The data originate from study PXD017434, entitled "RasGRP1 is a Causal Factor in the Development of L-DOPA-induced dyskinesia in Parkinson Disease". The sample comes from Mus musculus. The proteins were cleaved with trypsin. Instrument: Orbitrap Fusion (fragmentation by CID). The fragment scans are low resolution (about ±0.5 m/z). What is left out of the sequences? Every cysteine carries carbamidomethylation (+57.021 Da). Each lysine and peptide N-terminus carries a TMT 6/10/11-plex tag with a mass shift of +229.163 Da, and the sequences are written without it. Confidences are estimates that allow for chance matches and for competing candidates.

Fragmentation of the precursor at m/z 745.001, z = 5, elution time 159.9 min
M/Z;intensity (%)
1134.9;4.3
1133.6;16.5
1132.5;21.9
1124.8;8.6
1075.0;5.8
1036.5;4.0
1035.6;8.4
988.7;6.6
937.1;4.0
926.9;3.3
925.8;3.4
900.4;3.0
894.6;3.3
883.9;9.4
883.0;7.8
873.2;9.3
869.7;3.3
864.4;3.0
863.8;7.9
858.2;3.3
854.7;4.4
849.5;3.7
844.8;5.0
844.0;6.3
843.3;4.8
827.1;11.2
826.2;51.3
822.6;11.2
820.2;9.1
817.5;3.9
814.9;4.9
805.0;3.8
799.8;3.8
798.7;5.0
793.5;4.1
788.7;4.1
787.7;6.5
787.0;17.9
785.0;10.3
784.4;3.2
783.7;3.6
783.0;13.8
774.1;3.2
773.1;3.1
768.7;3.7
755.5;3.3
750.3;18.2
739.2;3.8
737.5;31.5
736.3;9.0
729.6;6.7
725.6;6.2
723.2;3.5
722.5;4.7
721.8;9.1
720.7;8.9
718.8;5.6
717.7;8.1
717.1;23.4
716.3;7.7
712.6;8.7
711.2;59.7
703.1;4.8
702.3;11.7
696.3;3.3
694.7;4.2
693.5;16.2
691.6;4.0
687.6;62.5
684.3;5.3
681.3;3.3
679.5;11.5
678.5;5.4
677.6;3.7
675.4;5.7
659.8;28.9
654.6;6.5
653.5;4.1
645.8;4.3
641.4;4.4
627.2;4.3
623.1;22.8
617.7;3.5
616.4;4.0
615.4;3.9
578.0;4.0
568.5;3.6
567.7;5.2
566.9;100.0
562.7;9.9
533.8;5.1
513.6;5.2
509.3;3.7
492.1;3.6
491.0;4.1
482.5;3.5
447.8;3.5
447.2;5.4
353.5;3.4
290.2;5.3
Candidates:
1. EKPVIQHS(ph)IDYQTAVVEIPPALIVHDDR, favoured
2. EKPVIQHSIDY(ph)QTAVVEIPPALIVHDDR, outside chance
Too few site-determining ions to place the modification firmly.
Taxon: Mus musculus
Peak identities, assuming the first: 566.9 y10^2+; 826.2 b17^3+; 1132.5 y10; 750.3 b15^3+; 787.0 y14^2+; 1133.6 y10 isotope; 679.5 y18^3+; 822.6 y15^2+; 873.2 y16^2+; 736.3 y6-18; 1124.8 b15^2+; 1035.6 y9; 290.2 y2; 641.4 y5; 1036.5 y9 isotope